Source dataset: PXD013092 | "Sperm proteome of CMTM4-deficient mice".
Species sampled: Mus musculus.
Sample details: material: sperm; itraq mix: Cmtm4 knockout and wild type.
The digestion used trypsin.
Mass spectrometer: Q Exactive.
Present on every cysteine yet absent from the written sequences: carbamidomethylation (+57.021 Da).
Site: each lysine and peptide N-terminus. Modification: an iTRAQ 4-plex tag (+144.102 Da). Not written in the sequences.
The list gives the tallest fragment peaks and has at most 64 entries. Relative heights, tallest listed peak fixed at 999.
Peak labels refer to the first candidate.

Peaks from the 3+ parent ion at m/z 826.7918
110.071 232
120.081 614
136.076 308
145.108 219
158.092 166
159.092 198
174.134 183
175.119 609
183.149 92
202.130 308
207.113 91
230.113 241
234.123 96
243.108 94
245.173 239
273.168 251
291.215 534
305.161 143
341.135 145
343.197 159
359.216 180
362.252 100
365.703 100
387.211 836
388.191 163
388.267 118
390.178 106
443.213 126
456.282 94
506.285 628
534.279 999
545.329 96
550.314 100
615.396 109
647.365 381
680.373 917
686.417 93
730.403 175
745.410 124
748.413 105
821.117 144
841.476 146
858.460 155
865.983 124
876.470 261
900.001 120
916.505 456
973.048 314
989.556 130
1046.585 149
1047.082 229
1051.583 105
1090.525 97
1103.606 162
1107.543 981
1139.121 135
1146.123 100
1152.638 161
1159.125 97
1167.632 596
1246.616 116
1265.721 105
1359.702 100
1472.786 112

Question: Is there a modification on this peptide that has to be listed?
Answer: None.

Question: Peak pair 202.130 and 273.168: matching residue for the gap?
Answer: A difference of 71.038 is observed; it matches alanine (A), residue mass 71.037.

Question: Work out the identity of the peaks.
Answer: 120.081 = immonium F | 145.108 = cleaved tag | 158.092 = y1-NH3 | 174.134 = a1 | 175.119 = y1 | 202.130 = b1 | 230.113 = internal TQ | 245.173 = a2 | 273.168 = b2 | 305.161 = y2-NH3 | 343.197 = internal ITQ | 359.216 = a3 | 387.211 = b3 | 456.282 = internal ITQI | 506.285 = a4 | 534.279 = b4 | 647.365 = b5 | 680.373 = y6 | 686.417 = b11^2 | 730.403 = b6-H2O | 745.410 = y14^2 | 748.413 = b6 | 821.117 = precursor-NH3^3 | 858.460 = b7-H2O | 865.983 = y16^2 | 876.470 = b7 | 900.001 = b16^2 | 916.505 = y17^2 | 973.048 = y18^2 | 989.556 = b8 | 1046.585 = y19^2 | 1047.082 = y19^2+i | 1090.525 = y11-NH3 | 1103.606 = y20^2 | 1107.543 = y11 | 1139.121 = y21^2 | 1152.638 = b21^2 | 1246.616 = y12-NH3 | 1359.702 = y13-NH3 | 1472.786 = y14-NH3

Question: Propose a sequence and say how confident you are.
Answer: GANFITQILLRPGASDLTGSFR
How sure: high

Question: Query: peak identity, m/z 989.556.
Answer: Assignment for m/z 989.556: b8, i.e. the first 8 residues (GANFITQI), charge 1+.

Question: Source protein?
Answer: Dolichol-phosphate mannosyltransferase subunit 1 (Dpm1, O70152), residues 167 to 188.